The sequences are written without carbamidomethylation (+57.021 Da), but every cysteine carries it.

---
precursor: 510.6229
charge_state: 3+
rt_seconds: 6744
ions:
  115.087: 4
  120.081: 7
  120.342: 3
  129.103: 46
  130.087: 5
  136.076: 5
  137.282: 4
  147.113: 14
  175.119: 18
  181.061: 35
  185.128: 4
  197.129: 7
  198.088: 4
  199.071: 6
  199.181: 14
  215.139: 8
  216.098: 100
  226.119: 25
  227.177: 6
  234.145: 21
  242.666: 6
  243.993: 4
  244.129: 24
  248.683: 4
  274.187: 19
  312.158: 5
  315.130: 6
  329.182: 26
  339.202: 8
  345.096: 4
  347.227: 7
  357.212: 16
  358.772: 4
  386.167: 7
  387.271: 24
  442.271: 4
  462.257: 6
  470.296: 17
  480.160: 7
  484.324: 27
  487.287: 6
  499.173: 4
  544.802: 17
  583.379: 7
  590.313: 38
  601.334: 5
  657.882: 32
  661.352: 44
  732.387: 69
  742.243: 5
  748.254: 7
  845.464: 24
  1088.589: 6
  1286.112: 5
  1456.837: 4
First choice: SQLIDKIAAGADISK
Confidence: very strong
Modified residues: none; Theoretical neutral mass: 1528.8461 Da; Error: +0.5 ppm; Share of listed intensity explained: 69%; Cleavages seen: 12 of 14; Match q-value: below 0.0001; Source protein: DNA-binding protein HU-beta (hupB, P0ACF6); Location: 4-18; Measured neutral mass: 1528.847 Da
What each peak is:
216.10 b2
732.39 y8
129.10 y1-H2O
661.35 y7
590.31 y6
657.88 y13 2+
329.18 b3
244.13 DK internal
845.46 y9
234.15 y2
470.30 LIDK internal
544.80 y11 2+
357.21 IDK internal
199.18 LI-CO internal
147.11 y1
347.23 y3
462.26 y4
315.13 AGAD internal
487.29 y10 2+
199.07 b2-NH3
227.18 LI internal
1088.59 y11
601.33 y12 2+
312.16 b3-NH3
130.09 y1-NH3
442.27 b4
185.13 IA internal
198.09 b2-H2O

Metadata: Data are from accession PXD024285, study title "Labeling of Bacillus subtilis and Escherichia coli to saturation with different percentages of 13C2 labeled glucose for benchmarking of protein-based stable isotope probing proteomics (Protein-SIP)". Species in the dataset: Escherichia coli and Bacillus subtilis subsp. subtilis 6051-HGW. Cell pellets lysed in SDS/DTT buffer at 95 °C, FASP tryptic digestion; 400-800 ng peptides on C18 precolumn and 50 cm PepMap C18 column, 140 min gradient, Q Exactive Plus, MS1 resolution 70,000, data-dependent MS/MS. The proteins underwent trypsin digestion. The peptide ions were fragmented by HCD; the mass spectrometer was Q Exactive Plus.